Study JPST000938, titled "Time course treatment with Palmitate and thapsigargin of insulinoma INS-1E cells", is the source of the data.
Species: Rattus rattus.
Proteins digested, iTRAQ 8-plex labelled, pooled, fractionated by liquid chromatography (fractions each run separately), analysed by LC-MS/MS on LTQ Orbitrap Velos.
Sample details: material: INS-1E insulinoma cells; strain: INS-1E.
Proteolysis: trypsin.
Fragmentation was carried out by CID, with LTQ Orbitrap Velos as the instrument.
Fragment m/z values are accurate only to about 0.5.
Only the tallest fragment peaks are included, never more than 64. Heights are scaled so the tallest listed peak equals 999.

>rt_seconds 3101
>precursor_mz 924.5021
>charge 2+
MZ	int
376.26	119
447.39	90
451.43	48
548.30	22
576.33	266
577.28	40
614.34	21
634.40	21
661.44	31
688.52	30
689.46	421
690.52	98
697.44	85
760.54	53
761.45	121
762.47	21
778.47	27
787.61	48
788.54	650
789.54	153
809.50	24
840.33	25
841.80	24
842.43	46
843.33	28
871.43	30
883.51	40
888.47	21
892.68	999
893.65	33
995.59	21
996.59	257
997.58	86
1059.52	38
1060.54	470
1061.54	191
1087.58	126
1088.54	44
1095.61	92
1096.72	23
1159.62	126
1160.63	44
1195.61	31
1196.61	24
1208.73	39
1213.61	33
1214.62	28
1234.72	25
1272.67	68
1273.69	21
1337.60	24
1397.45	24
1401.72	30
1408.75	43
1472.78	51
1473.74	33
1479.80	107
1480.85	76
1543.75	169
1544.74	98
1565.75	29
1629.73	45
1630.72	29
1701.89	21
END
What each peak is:
788.54 b5
1060.54 y6
689.46 b4
576.33 b3
1061.54 y6+i
789.54 b5+i
1087.58 b8
1159.62 y7
761.45 y3
376.26 b1
690.52 b4+i
447.39 b2
1272.67 y8
760.54 a5
1472.78 y10
451.43 y1
1160.63 y7+i
1088.54 b8+i
577.28 b3+i
1473.74 y10+i
661.44 a4
1401.72 y9
1234.72 b9
548.30 a3
614.34 y2
1273.69 y8+i
762.47 y3+i
Match: [iTRAQ8plex]-AAEIVPSDM[Oxidation]YK[iTRAQ8plex] (high, 99%)
Modifications: an iTRAQ 8-plex tag on the N-terminus, oxidation on M9 and an iTRAQ 8-plex tag on K11 | Mass error: -3.4 ppm | Explained intensity: 55% | Backbone bonds with an ion: 8 of 10 | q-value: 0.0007 | From protein: DNA ligase (Lig4, A6IWS2) | Measured neutral mass: 1846.990 Da | Residues whose order the peaks leave open: P6-D8